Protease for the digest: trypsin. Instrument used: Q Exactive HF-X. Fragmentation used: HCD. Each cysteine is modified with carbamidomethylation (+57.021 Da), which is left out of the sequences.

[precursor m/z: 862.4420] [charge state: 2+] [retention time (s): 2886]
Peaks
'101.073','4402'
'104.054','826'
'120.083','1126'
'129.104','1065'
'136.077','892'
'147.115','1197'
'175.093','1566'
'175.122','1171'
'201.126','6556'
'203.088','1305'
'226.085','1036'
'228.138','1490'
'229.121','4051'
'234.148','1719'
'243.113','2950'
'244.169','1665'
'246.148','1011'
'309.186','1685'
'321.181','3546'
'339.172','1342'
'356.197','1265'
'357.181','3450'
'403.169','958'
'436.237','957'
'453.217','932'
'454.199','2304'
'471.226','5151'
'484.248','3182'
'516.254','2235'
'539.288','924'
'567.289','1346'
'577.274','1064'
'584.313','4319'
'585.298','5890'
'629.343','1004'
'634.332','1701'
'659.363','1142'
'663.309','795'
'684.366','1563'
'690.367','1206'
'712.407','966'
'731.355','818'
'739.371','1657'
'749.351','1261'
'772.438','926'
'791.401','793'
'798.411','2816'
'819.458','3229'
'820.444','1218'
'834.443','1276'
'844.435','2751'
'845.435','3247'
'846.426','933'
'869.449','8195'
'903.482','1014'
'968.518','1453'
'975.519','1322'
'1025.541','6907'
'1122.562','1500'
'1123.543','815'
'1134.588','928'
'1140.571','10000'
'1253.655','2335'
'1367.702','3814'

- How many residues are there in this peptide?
  A total of 16 residues.

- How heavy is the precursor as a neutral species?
  1722.869 Da, from (m/z − 1.00728) × 2.

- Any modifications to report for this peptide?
  Yes, deamidation on N6.

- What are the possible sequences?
  DLQNLN[Deamidated]GVANVTYSSK (99%)

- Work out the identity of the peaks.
  101.07 -> imm(Q), 129.10 -> y1-H2O, 136.08 -> imm(Y), 147.12 -> y1, 201.13 -> a2, 228.14 -> NL internal, 229.12 -> b2, 234.15 -> y2, 243.11 -> QN internal, 321.18 -> y3, 339.17 -> b3-H2O, 356.20 -> LQN internal, 357.18 -> b3, 453.22 -> b4-H2O, 454.20 -> b4-NH3, 471.23 -> b4, 484.25 -> y4, 567.29 -> b5-NH3, 584.31 -> b5, 585.30 -> y5, 684.37 -> y6, 798.41 -> y7, 869.45 -> y8, 968.52 -> y9, 1025.54 -> y10, 1122.56 -> b11-NH3, 1123.54 -> y11-NH3, 1140.57 -> y11, 1253.66 -> y12, 1367.70 -> y13

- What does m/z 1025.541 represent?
  m/z 1025.541 is due to y10, that is, the last 10 residues (GVANVTYSSK), charge 1+.

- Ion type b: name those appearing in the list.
  b2, b3, b4 and b5.